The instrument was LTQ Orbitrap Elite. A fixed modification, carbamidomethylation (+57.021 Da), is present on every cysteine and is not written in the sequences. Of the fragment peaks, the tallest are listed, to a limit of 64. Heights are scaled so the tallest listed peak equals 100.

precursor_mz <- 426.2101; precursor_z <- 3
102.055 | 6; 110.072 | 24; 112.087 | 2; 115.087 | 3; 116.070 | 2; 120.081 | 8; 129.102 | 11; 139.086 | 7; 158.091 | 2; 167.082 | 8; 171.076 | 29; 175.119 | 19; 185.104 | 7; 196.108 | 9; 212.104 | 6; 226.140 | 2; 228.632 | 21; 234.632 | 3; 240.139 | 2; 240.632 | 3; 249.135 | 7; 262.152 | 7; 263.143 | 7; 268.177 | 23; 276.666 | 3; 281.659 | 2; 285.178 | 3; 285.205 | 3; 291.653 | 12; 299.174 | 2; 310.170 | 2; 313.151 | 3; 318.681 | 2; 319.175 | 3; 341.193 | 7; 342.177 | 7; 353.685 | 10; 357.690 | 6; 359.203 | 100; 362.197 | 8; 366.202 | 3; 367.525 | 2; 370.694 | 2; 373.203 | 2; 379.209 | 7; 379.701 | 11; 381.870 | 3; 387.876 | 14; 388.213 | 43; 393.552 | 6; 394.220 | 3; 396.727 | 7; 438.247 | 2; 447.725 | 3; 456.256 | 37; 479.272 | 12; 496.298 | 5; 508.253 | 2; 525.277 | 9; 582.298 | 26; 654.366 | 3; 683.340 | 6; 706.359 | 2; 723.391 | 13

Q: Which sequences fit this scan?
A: KRPNTGS[Phospho]PPSR
Conf.: firm

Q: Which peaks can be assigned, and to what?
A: 112.087 R-17 immonium; 158.091 y1-17; 175.119 y1; 212.104 internal PN; 228.632 y4^2+; 240.139 b4-17^2+; 262.152 y2; 263.143 y5-98^2+; 268.177 b2-17; 285.205 b2; 291.653 y6-98^2+; 299.174 b5^2+; 313.151 internal PNT; 318.681 b6-18^2+; 319.175 b6-17^2+; 341.193 y3-18; 342.177 y3-17; 359.203 y3; 362.197 b7-98^2+; 393.552 parent-98^3+; 438.247 y4-18; 447.725 y9-98^2+; 456.256 y4; 479.272 b4-17; 496.298 b4; 525.277 y5-98; 582.298 y6-98; 654.366 b6; 683.340 y7-98; 723.391 b7-98

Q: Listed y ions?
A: y1, y2, y3 and y4.

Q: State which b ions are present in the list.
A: b2, b4, b5 and b6.

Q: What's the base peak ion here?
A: m/z 359.203 is assigned as y3, that is, the last 3 residues (PSR), charge 1+.